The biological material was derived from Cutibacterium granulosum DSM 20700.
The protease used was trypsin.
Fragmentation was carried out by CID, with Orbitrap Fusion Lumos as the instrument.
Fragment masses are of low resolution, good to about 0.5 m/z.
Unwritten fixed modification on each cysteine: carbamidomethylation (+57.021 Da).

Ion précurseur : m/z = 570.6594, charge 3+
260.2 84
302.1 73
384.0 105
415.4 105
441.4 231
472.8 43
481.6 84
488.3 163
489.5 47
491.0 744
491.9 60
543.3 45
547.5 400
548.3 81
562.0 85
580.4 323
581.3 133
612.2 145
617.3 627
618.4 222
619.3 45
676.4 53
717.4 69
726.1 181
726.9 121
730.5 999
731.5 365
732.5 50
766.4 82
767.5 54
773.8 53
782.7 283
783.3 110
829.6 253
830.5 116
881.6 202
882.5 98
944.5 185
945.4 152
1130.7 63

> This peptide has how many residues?
A total of 14 residues.

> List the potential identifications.
QRPVVWDVLEEVIK (99%)

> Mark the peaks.
y2 260.2, b6 2+ 384.0, y7 2+ 415.4, b7 2+ 441.4, y8 2+ 472.8, y4 488.3, y4 isotope 489.5, b8 2+ 491.0, b9 2+ 547.5, b5 580.4, b5 isotope 581.3, b10 2+ 612.2, y5 617.3, y5 isotope 618.4, b11 2+ 676.4, b12 2+ 726.1, y6 730.5, y6 isotope 731.5, b6 766.4, b13 2+ or y13-H2O 2+ 782.7, y7 829.6, y7 isotope 830.5, b7 881.6, b7 isotope 882.5, y8 944.5, y9 1130.7

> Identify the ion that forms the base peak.
The ion y6 gives the peak at m/z 730.5; it corresponds to the last 6 residues (LEEVIK), charge 1+.

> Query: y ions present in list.
y2, y4, y5, y6, y7, y8 and y9.

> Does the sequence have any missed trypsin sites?
None.